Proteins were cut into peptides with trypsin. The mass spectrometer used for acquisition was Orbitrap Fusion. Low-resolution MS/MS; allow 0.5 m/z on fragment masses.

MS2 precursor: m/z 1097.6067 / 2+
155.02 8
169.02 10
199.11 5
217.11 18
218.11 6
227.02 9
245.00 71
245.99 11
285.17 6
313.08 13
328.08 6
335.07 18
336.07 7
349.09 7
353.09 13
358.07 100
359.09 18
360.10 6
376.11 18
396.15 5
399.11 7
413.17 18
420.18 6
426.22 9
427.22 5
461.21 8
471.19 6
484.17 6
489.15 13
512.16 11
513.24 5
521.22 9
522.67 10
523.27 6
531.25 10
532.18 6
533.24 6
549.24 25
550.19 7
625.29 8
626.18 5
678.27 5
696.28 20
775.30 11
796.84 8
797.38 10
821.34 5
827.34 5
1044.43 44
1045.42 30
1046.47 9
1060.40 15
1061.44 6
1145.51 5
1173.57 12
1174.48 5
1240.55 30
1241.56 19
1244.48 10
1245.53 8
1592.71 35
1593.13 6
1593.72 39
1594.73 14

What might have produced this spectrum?
- LMLMIPGPTPVPETALLAMAK (high)

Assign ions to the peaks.
m/z 358.07: b3
m/z 245.00: b2
m/z 1044.43: y10
m/z 1592.71: y16
m/z 1240.55: y12
m/z 1045.42: y10 iso1
m/z 1241.56: y12 iso1
m/z 359.09: b3 iso1
m/z 217.11: a2
m/z 489.15: b4
m/z 522.67: y10++
m/z 797.38: y16++
m/z 227.02: b2-H2O
m/z 461.21: a4
m/z 349.09: y3
m/z 420.18: y4
m/z 471.19: b4-H2O

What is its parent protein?
Serine--glyoxylate transaminase (Tery_3167, Q10ZM9), residues 5 to 25.